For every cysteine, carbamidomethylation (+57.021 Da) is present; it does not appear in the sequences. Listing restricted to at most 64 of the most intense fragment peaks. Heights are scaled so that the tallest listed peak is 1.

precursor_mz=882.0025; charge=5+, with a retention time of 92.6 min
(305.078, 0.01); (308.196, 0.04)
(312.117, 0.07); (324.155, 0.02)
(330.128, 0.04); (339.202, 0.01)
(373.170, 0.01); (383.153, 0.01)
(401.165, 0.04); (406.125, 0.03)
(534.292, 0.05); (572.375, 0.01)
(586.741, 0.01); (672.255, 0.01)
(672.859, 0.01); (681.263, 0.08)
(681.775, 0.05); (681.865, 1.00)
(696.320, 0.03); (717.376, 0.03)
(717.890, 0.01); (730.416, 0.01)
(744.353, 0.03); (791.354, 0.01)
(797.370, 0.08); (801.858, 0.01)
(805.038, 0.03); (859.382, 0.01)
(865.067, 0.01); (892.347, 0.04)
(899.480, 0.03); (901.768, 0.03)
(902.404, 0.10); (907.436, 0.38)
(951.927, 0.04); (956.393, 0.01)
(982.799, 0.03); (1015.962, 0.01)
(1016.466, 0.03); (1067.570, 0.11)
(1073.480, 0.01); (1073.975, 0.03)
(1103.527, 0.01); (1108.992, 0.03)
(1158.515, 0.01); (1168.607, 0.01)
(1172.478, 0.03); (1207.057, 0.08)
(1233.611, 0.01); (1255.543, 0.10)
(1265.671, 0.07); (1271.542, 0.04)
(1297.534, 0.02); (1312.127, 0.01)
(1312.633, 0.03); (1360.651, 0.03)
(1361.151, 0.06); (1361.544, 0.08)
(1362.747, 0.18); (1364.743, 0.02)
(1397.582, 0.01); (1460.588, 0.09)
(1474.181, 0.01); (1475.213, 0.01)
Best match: (+42.01)-M(+15.99)DTSENRPENEVPEPPLPVADQVSNDERPEGGAEEEEKK, strong
Mods: acetylation on the N-terminus and oxidation on M1 | Precursor error: -0.3 ppm | Matched intensity: 38% | Backbone bonds with an ion: 16 of 38 | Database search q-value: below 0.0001 | Source protein: Apoptotic chromatin condensation inducer in the nucleus (Acin1, Q9JIX8) | Residues: 774-812 | Residues the ladder does not order: M1-D2, S4-R7, P8-E11, P13-E14, P16-L17, S24-N25, E27-K39
Ions assigned: 305.08 -> b2+; 308.20 -> internal-PPL; 324.16 -> internal-PEP; 406.13 -> b3+; 534.29 -> internal-PEPPL; 672.26 -> b11-H2O++; 681.26 -> b11++; 744.35 -> y13++; 801.86 -> y14++; 805.04 -> y22+++; 892.35 -> b7+; 902.40 -> y16++; 907.44 -> y25+++; 951.93 -> y17++; 982.80 -> y27+++; 1015.96 -> y18++; 1016.47 -> y18++ isotope; 1073.48 -> y19++; 1108.99 -> y20++; 1158.52 -> y21++; 1207.06 -> y22++; 1312.13 -> y24++; 1360.65 -> y25++; 1361.15 -> y25++ isotope; 1361.54 -> b11+; 1460.59 -> b12+
Looks chimeric with: EEAAPPTPAPDDLAQLK, charge 2, m/z 881.95; its peaks: 330.13 -> b3+; 401.17 -> b4+; 572.38 -> y5+; 696.32 -> b7+; 899.48 -> y8+; 1067.57 -> y10+; 1265.67 -> y12+

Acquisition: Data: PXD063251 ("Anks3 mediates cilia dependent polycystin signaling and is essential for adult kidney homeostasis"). Sample organism: Mus musculus. Recorded for this sample: strain: Pkd1 flox/flox; Pax8rtTA; TetOCre; material: primary kidney cell culture; extract: anti-Anks3 immunoprecipitate, 75 kDa gel band. The proteins were cleaved with trypsin. Source instrument: Q Exactive Plus.